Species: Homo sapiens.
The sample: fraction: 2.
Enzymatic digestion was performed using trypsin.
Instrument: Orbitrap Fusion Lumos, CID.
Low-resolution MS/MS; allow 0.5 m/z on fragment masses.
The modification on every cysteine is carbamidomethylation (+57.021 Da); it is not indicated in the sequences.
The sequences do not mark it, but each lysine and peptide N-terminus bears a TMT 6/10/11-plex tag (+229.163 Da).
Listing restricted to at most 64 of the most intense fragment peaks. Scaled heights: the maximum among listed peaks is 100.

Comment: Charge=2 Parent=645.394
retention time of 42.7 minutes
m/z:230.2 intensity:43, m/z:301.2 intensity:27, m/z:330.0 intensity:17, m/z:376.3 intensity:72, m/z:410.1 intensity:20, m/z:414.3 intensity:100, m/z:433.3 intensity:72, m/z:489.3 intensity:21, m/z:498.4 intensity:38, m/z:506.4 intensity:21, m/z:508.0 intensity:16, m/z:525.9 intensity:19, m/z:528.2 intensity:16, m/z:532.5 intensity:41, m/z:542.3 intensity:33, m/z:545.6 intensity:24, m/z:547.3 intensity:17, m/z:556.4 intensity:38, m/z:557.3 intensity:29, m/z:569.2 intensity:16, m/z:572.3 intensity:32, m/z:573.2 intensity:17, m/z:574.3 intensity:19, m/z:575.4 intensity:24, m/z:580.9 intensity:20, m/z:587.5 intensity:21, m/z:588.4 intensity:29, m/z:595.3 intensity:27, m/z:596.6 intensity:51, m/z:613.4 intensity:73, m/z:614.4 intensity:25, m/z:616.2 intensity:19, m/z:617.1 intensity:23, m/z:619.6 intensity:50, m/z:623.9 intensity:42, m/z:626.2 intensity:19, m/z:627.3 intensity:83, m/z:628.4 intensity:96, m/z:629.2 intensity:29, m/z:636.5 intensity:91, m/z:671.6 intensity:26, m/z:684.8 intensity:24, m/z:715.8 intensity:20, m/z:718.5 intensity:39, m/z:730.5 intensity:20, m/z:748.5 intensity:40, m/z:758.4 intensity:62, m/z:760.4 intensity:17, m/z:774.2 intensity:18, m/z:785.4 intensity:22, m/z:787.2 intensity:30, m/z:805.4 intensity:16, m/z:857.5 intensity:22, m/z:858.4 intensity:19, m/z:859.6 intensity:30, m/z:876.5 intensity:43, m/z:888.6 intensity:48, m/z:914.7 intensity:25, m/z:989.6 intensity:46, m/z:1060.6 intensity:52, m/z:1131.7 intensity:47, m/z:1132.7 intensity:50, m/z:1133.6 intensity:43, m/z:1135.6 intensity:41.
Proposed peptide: AIQESVGK
Reliability: 0.99
Runners-up: none
Formula: C51[13C]8H102N12[15N]2O17 | Calculated monoisotopic mass: 1288.7756 Da | Share of listed intensity explained: 29% | Bonds covered: 6 of 7 | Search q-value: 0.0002 | Protein match: Caspase recruitment domain-containing protein 10 (CARD10, Q9BWT7) | Protein positions: 910-917 | Protein's organism: Homo sapiens | Observed mass: 1288.773 Da | Order taken from the database: E4-S5
Ions assigned: 414.3 = b2 | 636.5 = prec-H2O^2 | 376.3 = y1 | 433.3 = y2 | 758.4 = b5 | 989.6 = y7 | 876.5 = y6 | 532.5 = y3 | 748.5 = y5 | 542.3 = b3 | 301.2 = b1 | 857.5 = b6 | 730.5 = y5-H2O or a5